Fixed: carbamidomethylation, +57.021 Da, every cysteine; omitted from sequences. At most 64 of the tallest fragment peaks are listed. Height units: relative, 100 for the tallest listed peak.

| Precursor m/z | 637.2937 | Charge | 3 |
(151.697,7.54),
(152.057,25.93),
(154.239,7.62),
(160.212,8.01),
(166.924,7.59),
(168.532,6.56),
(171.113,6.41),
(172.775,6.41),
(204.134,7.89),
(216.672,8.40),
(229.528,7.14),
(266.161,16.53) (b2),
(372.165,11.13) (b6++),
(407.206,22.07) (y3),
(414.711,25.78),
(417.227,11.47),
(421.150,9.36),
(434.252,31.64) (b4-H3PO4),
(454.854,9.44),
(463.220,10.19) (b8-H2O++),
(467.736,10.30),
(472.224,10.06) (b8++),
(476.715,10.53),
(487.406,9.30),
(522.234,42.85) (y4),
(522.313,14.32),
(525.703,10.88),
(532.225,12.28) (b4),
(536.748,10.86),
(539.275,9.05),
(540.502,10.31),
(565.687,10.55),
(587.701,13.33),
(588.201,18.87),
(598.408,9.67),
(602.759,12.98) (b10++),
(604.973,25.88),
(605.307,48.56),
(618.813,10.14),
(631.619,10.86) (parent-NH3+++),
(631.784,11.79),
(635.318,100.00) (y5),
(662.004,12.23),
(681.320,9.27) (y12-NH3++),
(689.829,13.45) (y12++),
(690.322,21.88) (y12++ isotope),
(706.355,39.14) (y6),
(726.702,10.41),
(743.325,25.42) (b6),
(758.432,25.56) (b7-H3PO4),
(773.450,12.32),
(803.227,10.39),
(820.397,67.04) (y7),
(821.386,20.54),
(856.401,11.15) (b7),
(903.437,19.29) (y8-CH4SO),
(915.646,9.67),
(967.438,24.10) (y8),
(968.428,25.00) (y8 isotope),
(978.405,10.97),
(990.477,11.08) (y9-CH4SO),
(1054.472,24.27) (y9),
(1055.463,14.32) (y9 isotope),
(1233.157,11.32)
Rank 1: KHS(ph)VPNISM(ox)NALDMTR
Certainty: very high, 99%
Chemical formula: C75H129N24O28PS2; Theoretical neutral mass: 1908.8587 Da; Error: +0.3 ppm; Cleavages seen: 10 of 15; Neutral mass: 1908.859 Da; Order not fixed by the main ion series: K1-H2, S3-V4, P5-N6, M14-R16

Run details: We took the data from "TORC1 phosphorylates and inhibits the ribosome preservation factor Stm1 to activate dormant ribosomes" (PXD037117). Organisms in this study: Saccharomyces cerevisiae and Homo sapiens. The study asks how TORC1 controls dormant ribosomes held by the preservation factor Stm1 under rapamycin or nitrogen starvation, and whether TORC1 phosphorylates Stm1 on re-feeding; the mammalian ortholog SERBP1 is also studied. Sample conditions: extract: phosphopeptides (Fe(III)-IMAC enrichment). The mass spectrometer used for acquisition was Orbitrap Fusion Lumos.